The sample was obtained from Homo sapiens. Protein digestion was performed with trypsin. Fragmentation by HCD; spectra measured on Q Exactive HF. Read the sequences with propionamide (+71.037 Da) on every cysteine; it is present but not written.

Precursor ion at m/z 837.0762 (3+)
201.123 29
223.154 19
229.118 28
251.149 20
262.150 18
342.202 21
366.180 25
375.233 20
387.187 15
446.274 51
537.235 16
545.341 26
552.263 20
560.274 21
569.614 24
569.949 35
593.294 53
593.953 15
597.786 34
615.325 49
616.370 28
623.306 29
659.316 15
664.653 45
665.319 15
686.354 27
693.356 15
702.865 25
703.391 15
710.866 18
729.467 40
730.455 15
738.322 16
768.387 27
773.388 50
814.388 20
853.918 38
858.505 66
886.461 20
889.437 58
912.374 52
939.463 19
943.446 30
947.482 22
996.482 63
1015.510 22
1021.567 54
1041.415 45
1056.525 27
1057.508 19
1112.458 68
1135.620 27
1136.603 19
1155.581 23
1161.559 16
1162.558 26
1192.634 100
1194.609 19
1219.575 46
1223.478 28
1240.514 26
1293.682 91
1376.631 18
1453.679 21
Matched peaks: {"947.482": "y8", "1161.559": "y10 +DV", "1453.679": "y12 +YE", "686.354": "b6", "943.446": "b8 +QE", "1056.525": "b9 +I", "1219.575": "b10 +Y", "996.482": "y17-H2O 2+"}
Assignment: KQENVSQEIYEDVEDLKNNSK 0.90
Monoisotopic mass: 2508.1980 Da; Precursor error: +3.5 ppm; Share of listed intensity explained: 13%; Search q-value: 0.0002